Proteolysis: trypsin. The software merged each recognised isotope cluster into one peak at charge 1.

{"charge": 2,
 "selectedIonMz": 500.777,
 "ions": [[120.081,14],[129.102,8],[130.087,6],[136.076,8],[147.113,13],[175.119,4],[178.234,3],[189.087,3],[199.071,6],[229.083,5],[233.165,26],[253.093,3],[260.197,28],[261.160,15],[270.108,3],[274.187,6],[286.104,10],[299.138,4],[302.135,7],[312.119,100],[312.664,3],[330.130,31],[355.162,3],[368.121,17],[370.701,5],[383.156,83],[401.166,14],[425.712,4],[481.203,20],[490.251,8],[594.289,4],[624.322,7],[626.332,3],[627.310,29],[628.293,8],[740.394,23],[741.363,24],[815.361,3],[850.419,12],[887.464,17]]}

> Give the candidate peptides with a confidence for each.
- LFIHDDIK, firm

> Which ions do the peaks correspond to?
120.081 F immonium
129.102 y(1)-H2O
130.087 y(1)-NH3
147.113 y(1)
233.165 a(2)
260.197 y(2)
261.160 b(2)
368.121 int(HDD)
370.701 y(6)^2+
481.203 int(IHDD)
490.251 y(4)
626.332 b(5)
627.310 y(5)
740.394 y(6)
741.363 b(6)
887.464 y(7)

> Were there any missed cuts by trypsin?
There are none.

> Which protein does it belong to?
Phosphatidylinositol-3-phosphatase SAC1 (LOC113494355, A0A7E5VJJ6, Trichoplusia ni), residues 5 to 12.